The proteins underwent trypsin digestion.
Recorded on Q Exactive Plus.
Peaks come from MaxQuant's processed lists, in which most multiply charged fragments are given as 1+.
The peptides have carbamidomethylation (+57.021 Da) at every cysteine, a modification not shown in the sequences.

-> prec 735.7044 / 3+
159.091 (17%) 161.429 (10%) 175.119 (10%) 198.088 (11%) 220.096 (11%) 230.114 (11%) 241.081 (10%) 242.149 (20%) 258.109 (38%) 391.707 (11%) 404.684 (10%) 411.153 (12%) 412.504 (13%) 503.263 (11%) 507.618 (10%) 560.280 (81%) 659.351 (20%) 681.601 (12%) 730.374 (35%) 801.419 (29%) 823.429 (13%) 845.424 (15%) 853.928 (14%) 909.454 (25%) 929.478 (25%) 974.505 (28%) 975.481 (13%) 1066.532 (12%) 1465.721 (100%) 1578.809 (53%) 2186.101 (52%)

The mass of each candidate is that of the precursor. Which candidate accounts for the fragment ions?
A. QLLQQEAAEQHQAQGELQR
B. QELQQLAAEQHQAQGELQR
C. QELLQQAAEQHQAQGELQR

B fits best.

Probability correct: 0.99
Assignments: 175.119 [y(1) +R]; 730.374 [y(6)]; 801.419 [y(7) +A]; 929.478 [y(8) +Q]; 1066.532 [y(9) +H]; 1465.721 [y(13)]; 1578.809 [y(14) +L]; 853.928 [y(15)^2 +Q]; 974.505 [y(17)^2 +LQ]; 258.109 [b(2) +QE]; 845.424 [y(15)-NH3^2]; 909.454 [y(16)-NH3^2]; 241.081 [b(2)-NH3]; 230.114 [a(2)]; 242.149 [int(LQ)]